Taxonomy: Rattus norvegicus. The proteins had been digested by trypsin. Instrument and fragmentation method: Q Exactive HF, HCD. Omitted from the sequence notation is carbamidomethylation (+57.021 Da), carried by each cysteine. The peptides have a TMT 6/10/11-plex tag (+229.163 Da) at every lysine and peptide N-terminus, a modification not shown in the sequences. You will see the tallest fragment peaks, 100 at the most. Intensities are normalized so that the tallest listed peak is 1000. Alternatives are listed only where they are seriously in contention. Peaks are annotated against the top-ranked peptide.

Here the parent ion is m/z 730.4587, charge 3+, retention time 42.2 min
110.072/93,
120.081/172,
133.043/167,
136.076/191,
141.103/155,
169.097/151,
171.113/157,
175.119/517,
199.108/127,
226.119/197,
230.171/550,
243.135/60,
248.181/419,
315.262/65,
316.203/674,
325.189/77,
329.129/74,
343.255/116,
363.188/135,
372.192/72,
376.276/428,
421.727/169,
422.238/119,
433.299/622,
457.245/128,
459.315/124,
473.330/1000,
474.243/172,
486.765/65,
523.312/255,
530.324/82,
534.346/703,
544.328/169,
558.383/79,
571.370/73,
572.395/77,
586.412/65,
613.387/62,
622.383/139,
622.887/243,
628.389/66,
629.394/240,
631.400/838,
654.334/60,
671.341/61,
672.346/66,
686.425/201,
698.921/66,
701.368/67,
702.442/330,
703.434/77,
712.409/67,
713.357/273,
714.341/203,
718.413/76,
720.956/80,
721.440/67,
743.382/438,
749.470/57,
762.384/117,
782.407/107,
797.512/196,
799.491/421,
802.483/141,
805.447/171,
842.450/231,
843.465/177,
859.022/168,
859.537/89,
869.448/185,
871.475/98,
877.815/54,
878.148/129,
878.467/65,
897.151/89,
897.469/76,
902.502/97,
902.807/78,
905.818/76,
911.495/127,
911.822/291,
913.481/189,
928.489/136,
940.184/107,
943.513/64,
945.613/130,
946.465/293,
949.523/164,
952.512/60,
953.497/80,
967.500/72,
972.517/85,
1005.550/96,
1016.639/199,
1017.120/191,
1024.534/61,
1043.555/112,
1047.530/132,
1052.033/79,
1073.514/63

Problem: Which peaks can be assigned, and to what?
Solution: {"376.28": "y1 +K", "473.33": "y2 +P", "586.41": "y3 +I", "749.47": "y4 +Y", "945.61": "y6 +PV", "343.26": "b1 +L", "622.89": "b7 2+", "720.96": "b9 2+ +PV", "802.48": "b10 2+ +Y", "859.02": "b11 2+ +I", "315.26": "a1", "136.08": "imm. Y", "230.17": "intact tag"}

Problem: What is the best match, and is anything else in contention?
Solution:
#1 LQEVSTKPVYIPK - very high
Likely interfering peptide: EDPTAVACTFSCVM[+15.9949]K, 3+, precursor 730.70. Ions: b2 474.24, y2 523.31, y3 622.38, b4 672.35, b5 743.38, y4 782.41, b6 842.45, y5 869.45, b7 913.48, b8 1073.51